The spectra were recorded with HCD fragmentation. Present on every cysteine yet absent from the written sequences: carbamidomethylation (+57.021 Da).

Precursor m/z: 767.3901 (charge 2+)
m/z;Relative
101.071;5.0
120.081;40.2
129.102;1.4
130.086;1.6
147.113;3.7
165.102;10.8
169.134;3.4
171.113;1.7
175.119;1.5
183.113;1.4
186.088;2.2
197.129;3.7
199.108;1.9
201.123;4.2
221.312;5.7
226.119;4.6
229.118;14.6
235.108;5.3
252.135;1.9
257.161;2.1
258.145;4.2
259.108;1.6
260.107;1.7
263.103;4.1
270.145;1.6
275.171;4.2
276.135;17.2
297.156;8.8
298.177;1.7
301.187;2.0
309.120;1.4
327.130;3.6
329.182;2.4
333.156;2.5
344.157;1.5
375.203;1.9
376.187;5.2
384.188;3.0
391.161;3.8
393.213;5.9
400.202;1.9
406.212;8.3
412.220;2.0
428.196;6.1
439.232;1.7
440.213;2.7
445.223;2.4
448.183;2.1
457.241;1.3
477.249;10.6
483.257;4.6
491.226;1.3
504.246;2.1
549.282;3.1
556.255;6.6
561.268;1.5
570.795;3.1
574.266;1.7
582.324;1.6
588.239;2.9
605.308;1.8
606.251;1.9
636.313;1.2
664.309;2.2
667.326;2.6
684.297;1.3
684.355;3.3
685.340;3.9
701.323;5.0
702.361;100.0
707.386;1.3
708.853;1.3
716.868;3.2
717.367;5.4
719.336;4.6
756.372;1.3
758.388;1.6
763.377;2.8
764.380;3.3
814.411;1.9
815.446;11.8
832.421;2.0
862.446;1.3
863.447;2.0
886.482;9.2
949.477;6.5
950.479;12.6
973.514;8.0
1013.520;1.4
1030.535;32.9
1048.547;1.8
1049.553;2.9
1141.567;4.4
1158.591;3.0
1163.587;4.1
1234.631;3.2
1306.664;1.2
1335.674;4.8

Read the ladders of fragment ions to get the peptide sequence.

The precursor appears at m/z 767.3901 with charge 2+; its neutral mass is 1532.766 Da.

y ladder, read from the C-terminal end, beginning with water plus a proton (19.018):
y1 147.113: +128.095 = K
y2 275.171: +128.058 = Q
y3 406.212: +131.041 = M
y4 477.249: +71.037 = A
y5 605.308: +128.059 = Q
y6 702.361: +97.053 = P
y7 815.446: +113.085 = L/I
y8 886.482: +71.036 = A
y9 973.514: +87.032 = S
y10 1030.535: +57.021 = G
y11 1158.591: +128.056 = Q
Delta mass, final y ion to intact peptide (MH+): 375.18 = residues left unassigned

Here is the b series, read from the N-terminus and starting from a proton (1.007):
b2 229.118: +228.111 = possibly D + L/I, or E + V, or M + P (order not shown)
b3 376.187: +147.069 = F
b4 504.246: +128.059 = Q
b5 561.268: +57.022 = G
b7 719.336: +158.068 = possibly A + S, or G + T (order not shown)
b8 832.421: +113.085 = L/I

These steps get as far as <228.111>FQGSALPQAMQK, leaving the gaps open. L = Leu or Ile.

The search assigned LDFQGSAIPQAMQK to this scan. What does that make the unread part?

- LD: calculated 228.111, observed 228.111
The peptide's calculated mass is 1532.766 Da.

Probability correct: 0.99
Peak assignments:
| m/z | ion |
|---|---|
| 101.071 | imm(Q) |
| 120.081 | imm(F) |
| 129.102 | y1-18 |
| 130.086 | y1-17 |
| 147.113 | y1 |
| 186.088 | int QG |
| 201.123 | a2 |
| 226.119 | int PQ |
| 229.118 | b2 |
| 235.108 | int DF-28 |
| 257.161 | y2-18 |
| 258.145 | y2-17 |
| 260.107 | int MQ |
| 263.103 | int DF |
| 275.171 | y2 |
| 276.135 | int FQ |
| 297.156 | int PQA |
| 329.182 | int GSAI |
| 333.156 | int FQG |
| 344.157 | int QGSA |
| 376.187 | b3 |
| 391.161 | int DFQ |
| 406.212 | y3 |
| 428.196 | int PQAM |
| 448.183 | int DFQG |
| 477.249 | y4 |
| 504.246 | b4 |
| 556.255 | int PQAMQ |
| 561.268 | b5 |
| 570.795 | y11-18^2 |
| 605.308 | y5 |
| 685.340 | y6-17 |
| 701.323 | b7-18 |
| 702.361 | y6 |
| 719.336 | b7 |
| 758.388 | prec-18^2 |
| 814.411 | b8-18 |
| 815.446 | y7 |
| 832.421 | b8 |
| 886.482 | y8 |
| 973.514 | y9 |
| 1030.535 | y10 |
| 1141.567 | y11-17 |
| 1158.591 | y11 |